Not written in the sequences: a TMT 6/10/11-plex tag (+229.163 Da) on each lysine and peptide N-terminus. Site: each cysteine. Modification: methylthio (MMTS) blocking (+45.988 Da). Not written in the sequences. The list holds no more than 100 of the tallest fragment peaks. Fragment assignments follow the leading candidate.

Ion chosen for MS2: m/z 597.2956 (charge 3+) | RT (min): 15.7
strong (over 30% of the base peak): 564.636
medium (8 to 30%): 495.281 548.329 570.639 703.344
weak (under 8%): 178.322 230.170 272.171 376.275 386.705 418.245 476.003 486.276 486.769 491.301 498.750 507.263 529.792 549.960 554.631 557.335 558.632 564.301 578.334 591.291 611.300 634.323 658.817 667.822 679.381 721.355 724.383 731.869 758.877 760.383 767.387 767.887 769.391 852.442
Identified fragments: 376.28 = y1 | 491.30 = y2 | 578.33 = y3 | 679.38 = y4 | 418.25 = y5++ | 495.28 = y7++ | 634.32 = b4 | 486.28 = y7-H2O++ | 486.77 = y7-NH3++ | 529.79 = y8-H3PO4++ | 703.34 = b5-H3PO4 | 507.26 = b8-H3PO4++ | 658.82 = b11-H3PO4++ | 564.64 = prec-H3PO4+++ | 591.29 = prec-H2O+++ | 230.17 = cleaved tag
Candidates:
1. SSTES(ph)PGRTSDK - 0.99
Modifications: phosphorylation on S5
Precursor error: -0.6 ppm
Share of listed intensity explained: 69%
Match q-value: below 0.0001
Protein match: Synaptophysin-like protein 2 (Sypl2, O89104)
Location: 2-13

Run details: The sample was prepared from Mus musculus. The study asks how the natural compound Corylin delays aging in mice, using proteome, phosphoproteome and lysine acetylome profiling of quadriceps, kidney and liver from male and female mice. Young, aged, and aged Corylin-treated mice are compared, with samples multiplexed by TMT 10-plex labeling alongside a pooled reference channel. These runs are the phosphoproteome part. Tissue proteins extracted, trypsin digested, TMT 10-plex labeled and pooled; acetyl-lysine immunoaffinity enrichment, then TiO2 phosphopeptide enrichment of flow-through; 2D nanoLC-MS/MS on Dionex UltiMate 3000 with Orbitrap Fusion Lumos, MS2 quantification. The sample: strain: C57BL/6J; material: quadriceps muscle; extract: TiO2 phosphopeptide enrichment (acetyl-lysine flow-through); sex: female; mixed groups: young, aged, aged + Corylin, pooled reference. Proteins were subjected to digestion with trypsin. The mass spectrometer used for acquisition was Orbitrap Fusion Lumos.